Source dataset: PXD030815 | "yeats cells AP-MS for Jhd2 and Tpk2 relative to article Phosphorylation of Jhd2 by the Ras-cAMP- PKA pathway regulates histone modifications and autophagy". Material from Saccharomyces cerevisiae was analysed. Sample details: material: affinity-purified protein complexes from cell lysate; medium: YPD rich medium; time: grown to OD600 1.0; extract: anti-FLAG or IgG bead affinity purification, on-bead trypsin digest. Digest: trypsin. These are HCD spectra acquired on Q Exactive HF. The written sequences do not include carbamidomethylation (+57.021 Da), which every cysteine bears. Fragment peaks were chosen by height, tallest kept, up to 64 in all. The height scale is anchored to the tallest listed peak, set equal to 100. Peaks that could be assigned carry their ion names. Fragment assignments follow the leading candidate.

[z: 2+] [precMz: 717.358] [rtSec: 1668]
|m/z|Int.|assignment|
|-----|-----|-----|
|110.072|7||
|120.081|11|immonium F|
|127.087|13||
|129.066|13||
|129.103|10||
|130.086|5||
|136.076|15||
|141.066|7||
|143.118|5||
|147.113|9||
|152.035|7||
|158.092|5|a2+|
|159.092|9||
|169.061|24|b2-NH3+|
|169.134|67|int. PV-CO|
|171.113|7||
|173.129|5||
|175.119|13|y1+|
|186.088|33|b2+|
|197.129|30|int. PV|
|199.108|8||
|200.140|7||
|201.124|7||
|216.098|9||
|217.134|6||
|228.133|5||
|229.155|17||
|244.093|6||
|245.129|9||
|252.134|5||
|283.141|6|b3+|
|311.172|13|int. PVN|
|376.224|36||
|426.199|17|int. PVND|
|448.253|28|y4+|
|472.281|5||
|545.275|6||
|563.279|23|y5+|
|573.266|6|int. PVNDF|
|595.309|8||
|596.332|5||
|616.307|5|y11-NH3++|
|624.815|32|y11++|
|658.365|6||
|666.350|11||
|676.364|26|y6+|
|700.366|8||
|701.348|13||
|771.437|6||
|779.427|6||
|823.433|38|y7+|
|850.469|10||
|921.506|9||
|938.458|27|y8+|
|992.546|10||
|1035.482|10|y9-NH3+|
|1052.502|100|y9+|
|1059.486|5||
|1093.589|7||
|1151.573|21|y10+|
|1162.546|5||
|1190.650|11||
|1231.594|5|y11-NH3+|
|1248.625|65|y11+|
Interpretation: GQPVNDFIDTATR - fairly high
Mods: none
Chemical formula: C61H96N18O22
Calculated mass: 1432.6947 Da
Intensity explained: 63%
Backbone bonds with an ion: 9 of 12
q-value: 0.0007
Protein match: Small ribosomal subunit protein uS3 (RPS3, P05750)
Position in protein: 161-173
Taxon: Saccharomyces cerevisiae
Measured neutral mass: 1432.701 Da
Peptide ends: one end was not made by the enzyme